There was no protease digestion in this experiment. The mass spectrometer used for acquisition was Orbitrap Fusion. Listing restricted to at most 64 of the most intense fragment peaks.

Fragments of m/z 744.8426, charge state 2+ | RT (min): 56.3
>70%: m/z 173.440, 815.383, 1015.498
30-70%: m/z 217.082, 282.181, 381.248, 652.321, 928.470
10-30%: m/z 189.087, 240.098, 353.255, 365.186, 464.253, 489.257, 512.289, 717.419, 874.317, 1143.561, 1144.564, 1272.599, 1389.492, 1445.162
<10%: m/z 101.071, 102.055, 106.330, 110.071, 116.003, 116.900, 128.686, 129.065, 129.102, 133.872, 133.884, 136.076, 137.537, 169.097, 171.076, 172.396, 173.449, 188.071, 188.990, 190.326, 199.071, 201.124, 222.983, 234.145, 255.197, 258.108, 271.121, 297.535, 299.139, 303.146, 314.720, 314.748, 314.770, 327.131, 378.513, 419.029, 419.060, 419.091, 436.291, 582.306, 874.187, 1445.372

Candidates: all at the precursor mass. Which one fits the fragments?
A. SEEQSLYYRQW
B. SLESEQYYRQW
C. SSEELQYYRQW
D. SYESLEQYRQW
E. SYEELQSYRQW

The answer is A, SEEQSLYYRQW. Per candidate, the matched b and y ions number 8 for A, 4 for B, 3 for C, 2 for D and 2 for E.

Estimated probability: 99%
Fragment matches:
| m/z | ion |
|---|---|
| 489.257 | y3 |
| 652.321 | y4 |
| 815.383 | y5 |
| 928.470 | y6 |
| 1015.498 | y7 |
| 1143.561 | y8 |
| 1272.599 | y9 |
| 217.082 | b2 |
| 199.071 | b2-H2O |
| 189.087 | a2 |
| 201.124 | internal SL |
| 240.098 | internal EQ-H2O |
| 258.108 | internal EQ |
| 101.071 | immonium Q |
| 102.055 | immonium E |
| 136.076 | immonium Y |
| 1144.564 | y8 isotope |